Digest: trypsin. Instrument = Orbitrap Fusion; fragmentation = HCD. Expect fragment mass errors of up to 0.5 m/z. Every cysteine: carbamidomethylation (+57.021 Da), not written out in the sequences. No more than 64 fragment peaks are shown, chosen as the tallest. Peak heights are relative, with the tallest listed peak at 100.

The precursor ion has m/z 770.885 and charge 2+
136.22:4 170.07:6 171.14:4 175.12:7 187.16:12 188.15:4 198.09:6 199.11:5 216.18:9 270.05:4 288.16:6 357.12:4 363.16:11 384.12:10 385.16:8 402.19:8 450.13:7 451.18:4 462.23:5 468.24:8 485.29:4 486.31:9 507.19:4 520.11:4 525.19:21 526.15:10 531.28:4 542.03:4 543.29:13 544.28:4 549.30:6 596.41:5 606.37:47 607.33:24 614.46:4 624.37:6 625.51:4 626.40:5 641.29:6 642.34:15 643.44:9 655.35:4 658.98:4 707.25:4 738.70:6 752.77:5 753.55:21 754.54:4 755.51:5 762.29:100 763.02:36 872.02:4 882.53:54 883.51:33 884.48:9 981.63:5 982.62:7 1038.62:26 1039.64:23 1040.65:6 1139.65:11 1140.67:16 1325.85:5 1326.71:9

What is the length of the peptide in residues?
Residues: 15.

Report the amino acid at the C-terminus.
That is arginine (R).

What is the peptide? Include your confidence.
QSGETGVLYGSVSTR
Reliability: high, 99%

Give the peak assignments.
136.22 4 Y immonium
170.07 6 unknown
171.14 4 unknown
175.12 7 y1
187.16 12 unknown
188.15 4 unknown
198.09 6 b2-H2O
199.11 5 unknown
216.18 9 b2
270.05 4 unknown
288.16 6 unknown
357.12 4 unknown
363.16 11 y3
384.12 10 b4-H2O
385.16 8 unknown
402.19 8 b4
450.13 7 unknown
451.18 4 unknown
462.23 5 y4
468.24 8 unknown
485.29 4 b5-H2O
486.31 9 b5-NH3
507.19 4 unknown
520.11 4 unknown
525.19 21 unknown
526.15 10 unknown
531.28 4 y5-H2O
542.03 4 unknown
543.29 13 b6-NH3
544.28 4 b6-NH3 isotope
549.30 6 y5
596.41 5 unknown
606.37 47 y6
607.33 24 y6 isotope
614.46 4 unknown
624.37 6 unknown
625.51 4 unknown
626.40 5 unknown
641.29 6 b7-H2O
642.34 15 b7-NH3
643.44 9 unknown
655.35 4 unknown
658.98 4 unknown
707.25 4 unknown
738.70 6 unknown
752.77 5 unknown
753.55 21 unknown
754.54 4 unknown
755.51 5 b8-NH3
762.29 100 parent-H2O++
763.02 36 unknown
872.02 4 unknown
882.53 54 y8
883.51 33 y8 isotope
884.48 9 unknown
981.63 5 y9
982.62 7 unknown
1038.62 26 y10
1039.64 23 unknown
1040.65 6 unknown
1139.65 11 y11
1140.67 16 unknown
1325.85 5 y13
1326.71 9 unknown

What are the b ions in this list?
b2 and b4.

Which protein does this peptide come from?
Large ribosomal subunit protein bL9 (rplI, A9W8G1), residues 82 to 96.

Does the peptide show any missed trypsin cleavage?
No, none.

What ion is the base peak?
mz=762.29; ion=parent-H2O++; description=the whole peptide after loss of water